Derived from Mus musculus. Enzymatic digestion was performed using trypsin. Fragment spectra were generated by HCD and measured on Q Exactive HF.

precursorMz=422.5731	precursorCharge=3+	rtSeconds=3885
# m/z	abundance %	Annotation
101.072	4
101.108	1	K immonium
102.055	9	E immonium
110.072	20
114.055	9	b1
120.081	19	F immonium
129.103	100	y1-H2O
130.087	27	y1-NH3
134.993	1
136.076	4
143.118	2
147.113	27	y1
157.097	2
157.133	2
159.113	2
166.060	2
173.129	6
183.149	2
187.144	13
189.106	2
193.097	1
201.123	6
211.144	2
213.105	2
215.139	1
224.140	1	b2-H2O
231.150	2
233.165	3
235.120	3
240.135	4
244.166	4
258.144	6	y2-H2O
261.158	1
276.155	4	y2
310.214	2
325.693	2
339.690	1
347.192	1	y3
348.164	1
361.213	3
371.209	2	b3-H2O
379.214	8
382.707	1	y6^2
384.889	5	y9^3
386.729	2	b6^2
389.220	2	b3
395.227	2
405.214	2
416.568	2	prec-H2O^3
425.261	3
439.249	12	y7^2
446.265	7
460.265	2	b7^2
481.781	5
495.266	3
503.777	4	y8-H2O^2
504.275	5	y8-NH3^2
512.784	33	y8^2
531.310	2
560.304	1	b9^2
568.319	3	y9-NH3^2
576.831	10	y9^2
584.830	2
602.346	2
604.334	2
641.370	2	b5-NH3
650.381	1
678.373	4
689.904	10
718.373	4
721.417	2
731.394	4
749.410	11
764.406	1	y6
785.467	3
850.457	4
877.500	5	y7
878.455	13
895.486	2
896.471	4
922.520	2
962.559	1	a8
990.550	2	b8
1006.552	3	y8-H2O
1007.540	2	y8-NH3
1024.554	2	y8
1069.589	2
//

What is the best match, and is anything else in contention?
1. [Acetyl]-AKFIRNFAEK	99%